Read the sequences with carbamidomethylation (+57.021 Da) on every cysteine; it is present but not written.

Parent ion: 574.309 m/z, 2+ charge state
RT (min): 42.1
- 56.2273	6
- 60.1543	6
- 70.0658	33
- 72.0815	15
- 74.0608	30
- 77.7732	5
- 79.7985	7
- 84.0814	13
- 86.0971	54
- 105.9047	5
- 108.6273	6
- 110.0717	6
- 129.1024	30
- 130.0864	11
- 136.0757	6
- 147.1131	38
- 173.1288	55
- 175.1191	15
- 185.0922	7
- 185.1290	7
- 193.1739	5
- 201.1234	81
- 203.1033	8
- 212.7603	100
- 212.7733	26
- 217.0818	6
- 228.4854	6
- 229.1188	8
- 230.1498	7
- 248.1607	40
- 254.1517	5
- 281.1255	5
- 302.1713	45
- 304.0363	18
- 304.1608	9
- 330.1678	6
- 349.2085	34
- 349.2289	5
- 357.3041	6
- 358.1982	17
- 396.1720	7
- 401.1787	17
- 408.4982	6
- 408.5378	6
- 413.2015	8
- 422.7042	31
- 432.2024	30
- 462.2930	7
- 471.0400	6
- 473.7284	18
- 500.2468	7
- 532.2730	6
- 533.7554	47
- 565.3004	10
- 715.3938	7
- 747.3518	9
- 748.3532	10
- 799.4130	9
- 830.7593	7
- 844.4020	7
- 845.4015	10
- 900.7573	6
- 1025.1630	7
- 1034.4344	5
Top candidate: REDVWITTK - confident
PTMs: none
Protein match: Aldose reductase (CNAG_02722, J9VHS0)
Residues: 70-78
Protein's organism: Cryptococcus neoformans
Neutral mass: 1146.603 Da
Residues the ladder does not order: R1-D3
Peaks accounted for:
| m/z | ion |
|---|---|
| 147.1131 | y1 |
| 248.1607 | y2 |
| 349.2085 | y3 |
| 462.2930 | y4 |
| 401.1787 | b3 |
| 500.2468 | b4 |
| 799.4130 | b6 |
| 129.1024 | y1-H2O |
| 130.0864 | y1-NH3 |
| 230.1498 | y2-H2O |
| 565.3004 | parent-H2O^2 |
| 72.0815 | imm(V) |
| 74.0608 | imm(T) |
| 84.0814 | imm(K-NH3) |
| 86.0971 | imm(L/I) |

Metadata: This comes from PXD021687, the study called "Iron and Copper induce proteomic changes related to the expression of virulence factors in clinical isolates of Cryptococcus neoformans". The origin of the sample is Cryptococcus neoformans VNI. The sample: strain: clinical isolate 2807 (VNI); material: cytoplasmic protein extract of yeast cells; medium: minimal medium. The proteins had been digested by trypsin. Analysis was carried out on Q Exactive HF.